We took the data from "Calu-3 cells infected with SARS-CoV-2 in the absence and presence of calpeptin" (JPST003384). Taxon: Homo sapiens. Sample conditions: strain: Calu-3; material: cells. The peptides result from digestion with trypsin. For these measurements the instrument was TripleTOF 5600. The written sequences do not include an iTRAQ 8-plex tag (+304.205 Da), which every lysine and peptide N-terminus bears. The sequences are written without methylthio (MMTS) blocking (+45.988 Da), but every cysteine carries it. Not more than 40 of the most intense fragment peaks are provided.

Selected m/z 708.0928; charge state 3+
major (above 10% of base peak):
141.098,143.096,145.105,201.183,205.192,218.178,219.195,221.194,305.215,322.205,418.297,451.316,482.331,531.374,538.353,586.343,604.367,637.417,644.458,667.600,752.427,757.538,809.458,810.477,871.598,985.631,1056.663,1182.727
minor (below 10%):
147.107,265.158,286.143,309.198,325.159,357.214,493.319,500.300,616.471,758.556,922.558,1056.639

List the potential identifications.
{"LLLINNAGSLGDVSK": 0.99}

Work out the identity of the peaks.
- 451.316: y1
- 538.353: y2
- 637.417: y3
- 809.458: y5
- 922.558: y6
- 418.297: b1
- 531.374: b2
- 644.458: b3
- 757.538: b4
- 871.598: b5
- 985.631: b6
- 1056.663: b7
- 1182.727: b9-H2O
- 616.471: a3

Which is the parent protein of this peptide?
Sepiapterin reductase (SPR, P35270), residues 95 to 109.